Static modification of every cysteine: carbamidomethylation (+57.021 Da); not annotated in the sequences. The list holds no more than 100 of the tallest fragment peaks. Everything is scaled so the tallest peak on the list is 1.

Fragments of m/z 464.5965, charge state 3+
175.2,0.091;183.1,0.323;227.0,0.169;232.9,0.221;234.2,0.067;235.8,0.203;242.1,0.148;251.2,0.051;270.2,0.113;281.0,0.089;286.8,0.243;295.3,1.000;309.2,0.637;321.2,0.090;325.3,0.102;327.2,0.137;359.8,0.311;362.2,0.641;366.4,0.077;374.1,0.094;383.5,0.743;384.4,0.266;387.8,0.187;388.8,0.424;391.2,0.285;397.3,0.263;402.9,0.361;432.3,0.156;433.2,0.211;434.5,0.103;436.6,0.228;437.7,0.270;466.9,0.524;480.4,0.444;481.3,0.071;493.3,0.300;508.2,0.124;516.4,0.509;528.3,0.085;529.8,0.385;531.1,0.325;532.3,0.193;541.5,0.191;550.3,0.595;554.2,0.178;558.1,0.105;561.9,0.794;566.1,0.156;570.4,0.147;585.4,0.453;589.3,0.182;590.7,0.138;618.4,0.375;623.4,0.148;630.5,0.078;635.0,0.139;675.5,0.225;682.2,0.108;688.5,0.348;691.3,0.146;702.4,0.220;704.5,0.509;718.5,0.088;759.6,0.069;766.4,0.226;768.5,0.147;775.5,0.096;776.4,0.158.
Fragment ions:
561.9,y10++
383.5,b3
362.2,y3
309.2,b5++
704.5,y6
480.4,b4
618.4,y11++
688.5,b6
384.4,b3 isotope
623.4,b11++
270.2,b2
775.5,y7
366.4,b3-NH3
481.3,b4 isotope
Proposed peptides:
#1 RLLPHANEVSQK (confident, 99%)
Mods: none; Formula: C60H102N20O18; Calculated monoisotopic mass: 1390.7681 Da; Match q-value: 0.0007; From protein: Apolipoprotein A-IV (APOA4, P06727); Residues the ladder does not order: N7-V9, S10-Q11

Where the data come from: The sample was obtained from Homo sapiens. Enzyme: trypsin. Instrument: LTQ Orbitrap Elite, CID. Fragment tolerance: 0.5 m/z.